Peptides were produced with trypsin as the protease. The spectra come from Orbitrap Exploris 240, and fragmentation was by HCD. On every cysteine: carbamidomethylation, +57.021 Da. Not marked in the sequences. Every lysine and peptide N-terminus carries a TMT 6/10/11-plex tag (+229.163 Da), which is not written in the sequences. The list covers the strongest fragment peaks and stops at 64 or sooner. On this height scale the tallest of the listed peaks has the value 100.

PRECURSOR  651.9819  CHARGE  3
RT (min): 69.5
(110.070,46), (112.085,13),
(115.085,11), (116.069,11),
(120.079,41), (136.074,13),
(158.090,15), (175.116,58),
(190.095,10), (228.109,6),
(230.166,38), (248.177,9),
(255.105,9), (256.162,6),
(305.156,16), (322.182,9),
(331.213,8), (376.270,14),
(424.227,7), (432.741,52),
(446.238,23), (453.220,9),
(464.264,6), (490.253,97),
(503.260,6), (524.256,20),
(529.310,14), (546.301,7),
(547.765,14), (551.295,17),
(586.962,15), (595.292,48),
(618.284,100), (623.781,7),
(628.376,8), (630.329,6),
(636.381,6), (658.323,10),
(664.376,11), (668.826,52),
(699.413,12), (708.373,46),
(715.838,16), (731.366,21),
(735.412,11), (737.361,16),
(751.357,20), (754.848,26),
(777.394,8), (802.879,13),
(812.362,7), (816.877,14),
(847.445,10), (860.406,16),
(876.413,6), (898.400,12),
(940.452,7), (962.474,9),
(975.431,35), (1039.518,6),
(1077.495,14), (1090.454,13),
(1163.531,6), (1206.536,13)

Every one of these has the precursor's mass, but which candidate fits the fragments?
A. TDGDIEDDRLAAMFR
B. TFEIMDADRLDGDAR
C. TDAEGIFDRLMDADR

Which one? A, TDGDIEDDRLAAMFR.

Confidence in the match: 99%
Fragment assignments: y_1 (175.116), y_2 (322.182), y_3 (453.220), y_4 (524.256), y_5 (595.292), y_6 (708.373), y_7^2 (432.741), y_8^2 (490.253), y_9^2 (547.765), y_11^2 (668.826), y_13^2 (754.848), y_14^2 (812.362), b_1 (331.213), b_2 (446.238), b_3 (503.260), b_4 (618.284), b_5 (731.366), b_6 (860.406), b_7 (975.431), b_8 (1090.454), b_9^2 (623.781), b_11^2 (715.838), b_12^2 (751.357), b_13^2 (816.877), y_1-17 (158.090), y_2-17 (305.156), y_7-17 (847.445), y_7-17^2 (424.227), y_8-17 (962.474), y_9-17 (1077.495), y_10-17 (1206.536), LAA internal (256.162), imm R-17 (112.085), imm F (120.079), intact tag (230.166)